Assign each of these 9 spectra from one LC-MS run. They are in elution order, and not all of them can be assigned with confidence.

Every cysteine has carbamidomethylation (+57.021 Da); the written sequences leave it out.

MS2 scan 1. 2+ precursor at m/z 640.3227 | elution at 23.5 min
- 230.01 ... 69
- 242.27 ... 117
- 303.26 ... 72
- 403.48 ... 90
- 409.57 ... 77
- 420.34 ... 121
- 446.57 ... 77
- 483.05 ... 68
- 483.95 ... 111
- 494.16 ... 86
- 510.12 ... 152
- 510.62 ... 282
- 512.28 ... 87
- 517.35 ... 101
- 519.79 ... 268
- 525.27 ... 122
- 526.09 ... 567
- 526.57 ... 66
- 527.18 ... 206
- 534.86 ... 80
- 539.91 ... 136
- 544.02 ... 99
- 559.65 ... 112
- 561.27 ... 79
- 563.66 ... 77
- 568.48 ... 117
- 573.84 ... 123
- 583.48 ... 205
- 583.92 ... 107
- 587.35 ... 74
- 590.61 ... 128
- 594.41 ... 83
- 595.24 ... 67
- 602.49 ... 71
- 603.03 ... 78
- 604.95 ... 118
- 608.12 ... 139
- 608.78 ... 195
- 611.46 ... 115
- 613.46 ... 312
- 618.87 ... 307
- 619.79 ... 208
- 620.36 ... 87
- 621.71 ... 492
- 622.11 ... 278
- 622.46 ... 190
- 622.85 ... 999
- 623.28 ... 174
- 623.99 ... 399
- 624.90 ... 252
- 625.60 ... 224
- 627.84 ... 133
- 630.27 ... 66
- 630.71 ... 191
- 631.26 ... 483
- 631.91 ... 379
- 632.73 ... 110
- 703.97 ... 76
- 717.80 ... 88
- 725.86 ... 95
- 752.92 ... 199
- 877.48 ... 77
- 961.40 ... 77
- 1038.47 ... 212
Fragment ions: none made
Leading candidate: unidentified

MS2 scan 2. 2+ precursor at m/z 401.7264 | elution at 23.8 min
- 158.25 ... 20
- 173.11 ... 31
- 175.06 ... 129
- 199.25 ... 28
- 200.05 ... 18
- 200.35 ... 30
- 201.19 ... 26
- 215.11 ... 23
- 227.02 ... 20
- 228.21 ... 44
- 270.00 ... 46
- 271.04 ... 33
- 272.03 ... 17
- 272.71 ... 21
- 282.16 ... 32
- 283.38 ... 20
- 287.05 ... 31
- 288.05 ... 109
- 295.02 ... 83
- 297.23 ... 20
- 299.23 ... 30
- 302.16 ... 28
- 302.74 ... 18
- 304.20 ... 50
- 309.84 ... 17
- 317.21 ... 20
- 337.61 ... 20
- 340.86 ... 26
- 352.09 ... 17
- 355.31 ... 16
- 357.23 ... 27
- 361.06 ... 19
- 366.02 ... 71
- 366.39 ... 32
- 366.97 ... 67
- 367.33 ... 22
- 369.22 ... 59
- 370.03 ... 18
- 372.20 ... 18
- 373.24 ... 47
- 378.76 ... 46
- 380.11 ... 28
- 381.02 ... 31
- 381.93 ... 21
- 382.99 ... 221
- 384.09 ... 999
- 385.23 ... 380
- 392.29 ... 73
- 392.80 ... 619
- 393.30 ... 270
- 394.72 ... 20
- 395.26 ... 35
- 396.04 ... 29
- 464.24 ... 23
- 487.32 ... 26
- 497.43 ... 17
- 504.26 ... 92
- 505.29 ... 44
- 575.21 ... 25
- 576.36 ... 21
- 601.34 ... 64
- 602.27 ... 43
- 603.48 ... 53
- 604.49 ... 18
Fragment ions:
175.06: y1 +R
304.20: y2 +E
504.26: y4 +SI
299.23: b3 +QAV
282.16: b3-NH3
369.22: b4-NH3
392.80: precursor-H2O++
370.03: b4-NH3 isotope
Leading candidate: QAVSIER (prob. 60%)

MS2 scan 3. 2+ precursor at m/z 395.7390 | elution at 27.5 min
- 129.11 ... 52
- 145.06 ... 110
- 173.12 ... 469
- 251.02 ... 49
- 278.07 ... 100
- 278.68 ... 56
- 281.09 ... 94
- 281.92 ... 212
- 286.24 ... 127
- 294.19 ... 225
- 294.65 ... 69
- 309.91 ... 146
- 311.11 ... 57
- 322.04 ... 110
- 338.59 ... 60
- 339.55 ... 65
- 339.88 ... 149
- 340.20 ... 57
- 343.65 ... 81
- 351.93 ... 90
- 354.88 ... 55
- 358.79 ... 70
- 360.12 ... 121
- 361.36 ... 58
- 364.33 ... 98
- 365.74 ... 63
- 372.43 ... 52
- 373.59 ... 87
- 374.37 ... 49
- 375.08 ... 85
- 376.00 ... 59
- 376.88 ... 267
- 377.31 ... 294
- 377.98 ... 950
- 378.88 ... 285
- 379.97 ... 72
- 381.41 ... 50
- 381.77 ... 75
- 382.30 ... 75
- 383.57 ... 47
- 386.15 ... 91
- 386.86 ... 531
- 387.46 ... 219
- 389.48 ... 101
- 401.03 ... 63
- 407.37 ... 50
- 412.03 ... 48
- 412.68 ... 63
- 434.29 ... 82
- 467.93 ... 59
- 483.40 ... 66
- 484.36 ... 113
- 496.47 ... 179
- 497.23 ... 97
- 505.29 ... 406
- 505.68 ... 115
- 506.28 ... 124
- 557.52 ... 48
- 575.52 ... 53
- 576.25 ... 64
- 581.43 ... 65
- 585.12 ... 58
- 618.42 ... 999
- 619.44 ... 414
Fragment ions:
434.29: y4
505.29: y5 +A
618.42: y6 +I
309.91: y6++
173.12: b2 +TA
286.24: b3 +I
129.11: y1-H2O
145.06: a2
386.86: precursor-H2O++
619.44: y6 isotope
Leading candidate: TAIASLSK (prob. 50%)

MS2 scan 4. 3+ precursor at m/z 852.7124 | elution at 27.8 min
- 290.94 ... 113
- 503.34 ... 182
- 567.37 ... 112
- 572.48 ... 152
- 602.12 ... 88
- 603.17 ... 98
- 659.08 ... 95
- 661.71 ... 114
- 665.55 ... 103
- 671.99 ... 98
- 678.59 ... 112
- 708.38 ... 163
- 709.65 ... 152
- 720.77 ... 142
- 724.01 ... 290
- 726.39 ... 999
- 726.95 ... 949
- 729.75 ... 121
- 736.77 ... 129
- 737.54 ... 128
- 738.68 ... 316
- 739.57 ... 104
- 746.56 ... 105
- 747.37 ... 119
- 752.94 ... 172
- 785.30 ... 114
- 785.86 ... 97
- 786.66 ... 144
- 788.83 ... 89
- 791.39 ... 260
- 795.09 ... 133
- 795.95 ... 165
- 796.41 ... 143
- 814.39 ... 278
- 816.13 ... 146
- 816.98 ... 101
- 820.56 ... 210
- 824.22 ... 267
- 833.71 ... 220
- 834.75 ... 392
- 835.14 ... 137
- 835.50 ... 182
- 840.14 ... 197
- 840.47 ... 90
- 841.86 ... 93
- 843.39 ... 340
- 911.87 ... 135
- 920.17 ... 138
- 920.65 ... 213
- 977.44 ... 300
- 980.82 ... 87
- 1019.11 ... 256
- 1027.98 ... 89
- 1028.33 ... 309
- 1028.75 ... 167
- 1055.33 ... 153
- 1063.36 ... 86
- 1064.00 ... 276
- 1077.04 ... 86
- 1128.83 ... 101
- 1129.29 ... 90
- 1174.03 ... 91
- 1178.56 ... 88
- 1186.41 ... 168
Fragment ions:
920.17: y18++
977.44: y19++ +D
1028.33: y20++ +T
1063.36: y21++ +A
1129.29: y22++ +M
1186.41: y23++ +D
603.17: b6
834.75: b16++
814.39: y8-H2O
Leading candidate: SPDMATDAANHDRNGNGELGATGER (prob. 90%)

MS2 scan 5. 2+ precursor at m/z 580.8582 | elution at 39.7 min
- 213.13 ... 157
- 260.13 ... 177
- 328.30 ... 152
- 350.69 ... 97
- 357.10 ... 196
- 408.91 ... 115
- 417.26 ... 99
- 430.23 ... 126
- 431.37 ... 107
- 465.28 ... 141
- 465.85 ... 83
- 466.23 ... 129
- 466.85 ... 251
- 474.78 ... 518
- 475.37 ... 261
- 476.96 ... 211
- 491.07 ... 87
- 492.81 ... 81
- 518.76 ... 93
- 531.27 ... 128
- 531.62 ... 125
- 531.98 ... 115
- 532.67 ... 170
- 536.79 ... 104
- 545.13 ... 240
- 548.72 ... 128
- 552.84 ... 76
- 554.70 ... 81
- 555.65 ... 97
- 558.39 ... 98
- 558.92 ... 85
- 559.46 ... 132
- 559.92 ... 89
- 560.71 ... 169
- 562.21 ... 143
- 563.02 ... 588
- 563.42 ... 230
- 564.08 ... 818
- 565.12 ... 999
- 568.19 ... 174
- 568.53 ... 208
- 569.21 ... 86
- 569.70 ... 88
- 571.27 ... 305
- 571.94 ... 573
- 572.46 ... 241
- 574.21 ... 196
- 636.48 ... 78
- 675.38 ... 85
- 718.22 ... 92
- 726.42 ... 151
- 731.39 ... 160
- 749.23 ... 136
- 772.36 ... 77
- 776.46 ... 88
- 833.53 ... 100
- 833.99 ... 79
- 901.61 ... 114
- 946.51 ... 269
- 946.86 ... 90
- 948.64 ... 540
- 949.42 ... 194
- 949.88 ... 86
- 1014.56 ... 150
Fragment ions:
260.13: y2 +IK
430.23: y4 +GI
833.53: y7 +QKF
417.26: y7++
948.64: y8 +D
474.78: y8++
531.27: y9++ +L
213.13: b2 +VL
328.30: b3 +D
731.39: b6 +QKF
901.61: b8 +GI
1014.56: b9 +I
571.94: precursor-H2O++
Leading candidate: VLDQKFGIIK (prob. 80%)

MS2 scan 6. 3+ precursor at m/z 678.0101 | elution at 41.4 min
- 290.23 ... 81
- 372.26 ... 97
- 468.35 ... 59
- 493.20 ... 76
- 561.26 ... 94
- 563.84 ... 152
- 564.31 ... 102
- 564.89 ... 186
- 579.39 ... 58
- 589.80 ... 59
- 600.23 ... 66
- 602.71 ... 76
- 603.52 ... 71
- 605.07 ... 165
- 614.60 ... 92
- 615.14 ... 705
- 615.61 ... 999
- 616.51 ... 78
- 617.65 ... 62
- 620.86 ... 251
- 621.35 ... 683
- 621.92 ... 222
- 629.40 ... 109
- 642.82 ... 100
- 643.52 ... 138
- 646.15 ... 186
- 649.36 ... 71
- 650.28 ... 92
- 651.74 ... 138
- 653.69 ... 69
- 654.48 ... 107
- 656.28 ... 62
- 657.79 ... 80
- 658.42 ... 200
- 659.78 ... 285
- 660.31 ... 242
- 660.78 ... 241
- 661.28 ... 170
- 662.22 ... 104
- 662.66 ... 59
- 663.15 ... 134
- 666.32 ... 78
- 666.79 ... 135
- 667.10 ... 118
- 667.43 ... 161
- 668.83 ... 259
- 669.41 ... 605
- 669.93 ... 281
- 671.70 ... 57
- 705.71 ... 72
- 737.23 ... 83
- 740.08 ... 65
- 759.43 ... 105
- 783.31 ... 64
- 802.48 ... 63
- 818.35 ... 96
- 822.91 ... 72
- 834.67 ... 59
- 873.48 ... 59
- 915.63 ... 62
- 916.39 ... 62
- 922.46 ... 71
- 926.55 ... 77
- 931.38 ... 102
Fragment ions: none made
Leading candidate: unassigned

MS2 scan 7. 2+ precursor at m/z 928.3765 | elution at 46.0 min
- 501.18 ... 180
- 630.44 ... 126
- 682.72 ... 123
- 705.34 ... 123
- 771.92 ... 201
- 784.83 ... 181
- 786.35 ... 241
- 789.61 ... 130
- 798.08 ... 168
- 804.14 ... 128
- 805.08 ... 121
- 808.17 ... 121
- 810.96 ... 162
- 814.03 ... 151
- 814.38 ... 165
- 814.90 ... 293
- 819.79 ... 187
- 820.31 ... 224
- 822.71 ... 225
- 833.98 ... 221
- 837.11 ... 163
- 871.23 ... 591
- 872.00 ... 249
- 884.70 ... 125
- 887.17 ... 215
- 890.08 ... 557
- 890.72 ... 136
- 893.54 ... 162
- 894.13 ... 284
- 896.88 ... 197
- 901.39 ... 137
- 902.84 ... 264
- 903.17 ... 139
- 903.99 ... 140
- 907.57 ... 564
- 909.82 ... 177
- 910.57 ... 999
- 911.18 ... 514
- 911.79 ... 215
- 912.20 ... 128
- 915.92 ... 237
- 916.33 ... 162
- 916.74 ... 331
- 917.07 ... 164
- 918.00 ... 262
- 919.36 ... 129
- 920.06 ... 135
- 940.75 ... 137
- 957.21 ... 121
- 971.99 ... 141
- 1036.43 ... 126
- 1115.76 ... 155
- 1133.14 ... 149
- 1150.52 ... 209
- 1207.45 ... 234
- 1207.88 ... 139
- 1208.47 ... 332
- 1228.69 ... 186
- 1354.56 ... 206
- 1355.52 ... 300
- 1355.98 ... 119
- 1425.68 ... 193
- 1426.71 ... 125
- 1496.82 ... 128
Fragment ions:
1354.56: y11
1208.47: b10
1207.45: y10-H2O
919.36: precursor-H2O++
Leading candidate: EDEKEESMDDKEDEK (prob. 35%)

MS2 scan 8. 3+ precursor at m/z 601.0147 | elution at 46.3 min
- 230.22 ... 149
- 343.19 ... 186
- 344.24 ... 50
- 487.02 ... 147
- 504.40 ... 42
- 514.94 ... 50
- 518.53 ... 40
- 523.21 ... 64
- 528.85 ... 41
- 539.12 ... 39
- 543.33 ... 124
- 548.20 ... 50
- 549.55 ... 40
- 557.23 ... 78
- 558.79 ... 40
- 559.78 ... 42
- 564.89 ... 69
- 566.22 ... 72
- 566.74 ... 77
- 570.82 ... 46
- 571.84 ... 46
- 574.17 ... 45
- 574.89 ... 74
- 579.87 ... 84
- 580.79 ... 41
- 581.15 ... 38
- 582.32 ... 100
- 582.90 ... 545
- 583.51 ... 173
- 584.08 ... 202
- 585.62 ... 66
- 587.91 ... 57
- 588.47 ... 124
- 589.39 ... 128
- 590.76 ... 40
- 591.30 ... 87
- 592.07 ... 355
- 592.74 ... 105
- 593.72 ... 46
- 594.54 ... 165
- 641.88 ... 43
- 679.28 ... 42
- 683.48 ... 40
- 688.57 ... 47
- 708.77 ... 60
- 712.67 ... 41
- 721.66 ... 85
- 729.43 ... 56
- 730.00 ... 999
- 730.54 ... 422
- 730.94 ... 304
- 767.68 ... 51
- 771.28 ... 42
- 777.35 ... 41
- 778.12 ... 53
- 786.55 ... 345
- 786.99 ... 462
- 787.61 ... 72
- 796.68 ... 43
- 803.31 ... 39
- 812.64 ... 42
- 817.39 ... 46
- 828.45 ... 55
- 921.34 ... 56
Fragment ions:
803.31: y7
730.00: y13++
786.55: y14++ +I
230.22: b2 +TK
343.19: b3 +I
592.74: b11++
582.32: a6
487.02: y13+++ or y4-NH3
Leading candidate: TKIPAVFKIDALNENK (prob. 75%)

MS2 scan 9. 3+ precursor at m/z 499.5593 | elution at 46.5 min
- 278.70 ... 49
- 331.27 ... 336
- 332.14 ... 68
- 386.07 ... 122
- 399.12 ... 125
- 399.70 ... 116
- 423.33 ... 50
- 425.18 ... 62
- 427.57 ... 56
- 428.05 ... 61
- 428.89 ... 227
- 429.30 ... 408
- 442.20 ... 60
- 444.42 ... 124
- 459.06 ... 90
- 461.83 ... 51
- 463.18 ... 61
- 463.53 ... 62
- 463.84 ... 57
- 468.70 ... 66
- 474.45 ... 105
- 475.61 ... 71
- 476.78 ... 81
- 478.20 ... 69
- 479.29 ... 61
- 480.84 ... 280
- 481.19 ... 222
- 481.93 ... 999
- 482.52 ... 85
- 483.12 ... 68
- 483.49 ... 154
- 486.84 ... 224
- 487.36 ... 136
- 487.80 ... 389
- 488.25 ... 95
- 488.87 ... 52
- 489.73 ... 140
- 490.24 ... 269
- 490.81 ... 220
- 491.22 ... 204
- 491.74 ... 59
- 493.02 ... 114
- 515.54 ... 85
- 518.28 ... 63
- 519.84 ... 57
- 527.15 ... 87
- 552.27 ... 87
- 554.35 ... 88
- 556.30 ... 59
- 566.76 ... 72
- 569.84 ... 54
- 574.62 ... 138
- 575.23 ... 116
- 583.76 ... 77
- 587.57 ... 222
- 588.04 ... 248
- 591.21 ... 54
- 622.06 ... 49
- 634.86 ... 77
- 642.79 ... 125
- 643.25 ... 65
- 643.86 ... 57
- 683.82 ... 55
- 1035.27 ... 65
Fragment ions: none made
Leading candidate: none found

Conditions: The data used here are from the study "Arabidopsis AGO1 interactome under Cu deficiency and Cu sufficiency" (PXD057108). The sample was prepared from Arabidopsis thaliana. The study searches for proteins interacting with ARGONAUTE 1 (AGO1) in Arabidopsis seedlings grown under copper deficiency or copper sufficiency. Twin-Strep-tagged AGO1 complexes from independent transgenic lines were affinity purified and identified by tandem MS, with a TST-GFP line as a control for nonspecific binding. Seedlings grown 12 days on Cu-sufficient or Cu-deficient plates; TST-AGO1 complexes purified on Strep-Tactin XT; short SDS-PAGE, in-gel trypsin digestion, C18 desalting; nanoLC C18 60 min gradient, Orbitrap Fusion positive DDA Top50 with CID ion-trap MS/MS. Experimental condition: strain: Col-0; material: seedlings; time: 12 days growth; extract: Strep-Tactin affinity purification of TST-AGO1 complexes. Proteins were subjected to digestion with trypsin. For these measurements the instrument was Orbitrap Fusion and fragmentation was done by CID. The fragment scans are low resolution (about ±0.5 m/z).